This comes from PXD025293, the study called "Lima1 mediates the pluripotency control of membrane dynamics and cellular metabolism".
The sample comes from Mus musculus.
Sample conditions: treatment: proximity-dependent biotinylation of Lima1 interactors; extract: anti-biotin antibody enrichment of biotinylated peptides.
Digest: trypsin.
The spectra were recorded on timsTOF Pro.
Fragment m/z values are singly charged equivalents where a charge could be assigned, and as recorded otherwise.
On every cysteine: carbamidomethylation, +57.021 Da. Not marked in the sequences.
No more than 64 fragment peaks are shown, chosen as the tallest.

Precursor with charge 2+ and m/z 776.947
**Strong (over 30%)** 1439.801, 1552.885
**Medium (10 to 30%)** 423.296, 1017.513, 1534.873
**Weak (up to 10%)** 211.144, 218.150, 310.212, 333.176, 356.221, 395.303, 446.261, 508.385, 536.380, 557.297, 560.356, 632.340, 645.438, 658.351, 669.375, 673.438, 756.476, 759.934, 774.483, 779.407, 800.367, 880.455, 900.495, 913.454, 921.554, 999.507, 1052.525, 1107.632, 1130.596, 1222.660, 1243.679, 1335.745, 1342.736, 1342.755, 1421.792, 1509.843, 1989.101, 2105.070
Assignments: y2 218.150 | y3 333.176 | y4 446.261 | y5 632.340 | y6 779.407 | y7 880.455 | y8 1017.513 | y9 1130.596 | y10 1243.679 | y11 1342.755 | y12 1439.801 | b2 211.144 | b3 310.212 | b4 423.296 | b5 536.380 | b6 673.438 | b7 774.483 | b8 921.554 | b9 1107.632 | b11 1335.745 | y8-H2O 999.507 | y12-H2O 1421.792 | b7-H2O 756.476 | a4 395.303 | a5 508.385 | p 1552.885 | int(PVLIH) 560.356
Candidate: LPVLIHTFWIDAK (0.99)
Elemental formula: C77H117N17O17; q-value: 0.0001; Protein match: Metaxin-1 (Mtx1, P47802); Location: 105-117; Organism: Mus musculus; Measured neutral mass: 1551.879 Da; Peptide ends: one end was not made by the enzyme